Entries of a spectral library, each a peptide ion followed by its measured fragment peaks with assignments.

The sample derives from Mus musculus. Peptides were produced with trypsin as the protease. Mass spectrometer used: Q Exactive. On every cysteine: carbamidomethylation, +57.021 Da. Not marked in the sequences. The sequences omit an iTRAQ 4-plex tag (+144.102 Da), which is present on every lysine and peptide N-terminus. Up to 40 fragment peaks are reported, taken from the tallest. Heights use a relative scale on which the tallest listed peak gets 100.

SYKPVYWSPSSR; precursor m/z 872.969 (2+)
1078.532(100) "y9"
175.119(39) "y1"
667.401(36) "b3"
1600.833(34)
145.108(28) "tag ion"
429.209(23) "y4-NH3"
446.236(23) "y4"
639.407(22) "a3"
330.190(20)
228.182(17)
232.141(16) "b1"
882.409(16) "y7"
301.199(16)
360.192(14) "internal PVY"
158.093(13) "y1-NH3"
427.242(13)
197.128(13) "internal PV"
1060.525(13) "y9-H2O"
719.350(12) "y6"
169.133(11) "internal PV-CO"
533.269(11) "y5"
1061.513(10) "y9-NH3"
512.333(10)
523.300(10)
540.327(9)
395.204(8) "b2"
204.146(8) "a1"
1513.792(8) "y11"
863.527(8) "b5"
499.800(8)
136.076(8) "imm Y"
585.244(8)
262.151(8) "y2"
1026.582(8) "b6"
863.967(7) "p-H2O 2+"
254.113(7)
332.156(7) "y3-NH3"
633.303(7) "internal PVYWS"
601.347(7)
516.239(7) "y5-NH3"
Confidence in the match: 0.99

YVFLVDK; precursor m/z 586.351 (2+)
291.215(100) "y1"
308.172(42) "b1"
406.241(39) "y2"
765.463(37) "y5"
505.311(35) "y3"
145.108(34) "tag ion"
554.310(30) "b3"
1027.595(28)
618.394(27) "y4"
136.076(23) "imm Y"
120.081(23) "imm F"
864.531(23) "y6"
526.315(12) "a3"
667.395(11) "b4"
280.177(10) "a1"
410.207(10)
489.762(8)
263.139(8)
175.119(8)
525.280(7)
110.071(7)
657.330(7)
228.182(6)
675.344(6)
145.113(6)
588.311(6)
247.144(5) "internal VF"
473.286(5)
258.193(5)
379.247(5) "a2"
471.305(5)
443.259(4)
261.159(4) "internal FL"
536.297(4) "b3-H2O"
228.052(4)
523.291(4)
374.157(4)
388.267(4)
233.165(3) "internal FL-CO"
820.396(3)
Confidence in the match: 0.99